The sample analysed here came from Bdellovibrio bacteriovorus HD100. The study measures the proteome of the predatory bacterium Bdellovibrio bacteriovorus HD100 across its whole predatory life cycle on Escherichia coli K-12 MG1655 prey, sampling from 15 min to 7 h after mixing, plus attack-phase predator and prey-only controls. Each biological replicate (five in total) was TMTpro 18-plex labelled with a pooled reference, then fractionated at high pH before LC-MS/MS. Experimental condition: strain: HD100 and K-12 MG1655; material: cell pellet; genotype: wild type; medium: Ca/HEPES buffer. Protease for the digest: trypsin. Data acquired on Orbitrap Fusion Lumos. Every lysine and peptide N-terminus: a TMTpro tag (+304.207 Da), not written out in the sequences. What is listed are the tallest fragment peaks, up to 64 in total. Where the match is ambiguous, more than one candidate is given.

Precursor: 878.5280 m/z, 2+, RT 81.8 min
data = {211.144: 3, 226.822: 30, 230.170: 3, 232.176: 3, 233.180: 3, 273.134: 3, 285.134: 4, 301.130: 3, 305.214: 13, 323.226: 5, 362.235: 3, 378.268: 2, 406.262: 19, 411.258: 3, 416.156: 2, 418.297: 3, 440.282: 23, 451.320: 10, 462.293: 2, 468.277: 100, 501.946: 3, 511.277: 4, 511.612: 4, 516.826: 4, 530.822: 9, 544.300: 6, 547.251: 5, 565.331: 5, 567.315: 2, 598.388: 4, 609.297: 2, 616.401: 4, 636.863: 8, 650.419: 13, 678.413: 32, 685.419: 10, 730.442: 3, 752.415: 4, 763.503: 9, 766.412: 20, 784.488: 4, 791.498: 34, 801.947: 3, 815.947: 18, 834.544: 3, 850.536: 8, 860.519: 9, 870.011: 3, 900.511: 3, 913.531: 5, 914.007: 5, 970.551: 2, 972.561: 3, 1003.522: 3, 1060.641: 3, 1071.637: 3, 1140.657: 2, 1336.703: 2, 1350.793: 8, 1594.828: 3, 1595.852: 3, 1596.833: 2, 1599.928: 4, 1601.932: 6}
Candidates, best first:
1. TPLNLEVSFK (prob. 90%)
Formula: C69[13C]14H136N14[15N]4O22
Calculated monoisotopic mass: 1755.0428 Da
Mass error: -0.8 ppm
Bonds covered: 8 of 9
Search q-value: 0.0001
Protein match: PilZ domain-containing protein (Bd0064, Q6MRL3)
Species: Bdellovibrio bacteriovorus
Order not shown by the fragments: P2-L3
Ions assigned: [(305.214, "whole tag"), (378.268, "a(1)"), (406.262, "b(1)"), (451.320, "y(1)"), (598.388, "y(2)"), (616.401, "b(3)"), (685.419, "y(3)"), (730.442, "b(4)"), (784.488, "y(4)"), (870.011, "precursor-NH3++"), (913.531, "y(5)"), (972.561, "b(6)"), (1071.637, "b(7)"), (1140.657, "y(7)"), (1350.793, "y(9)")]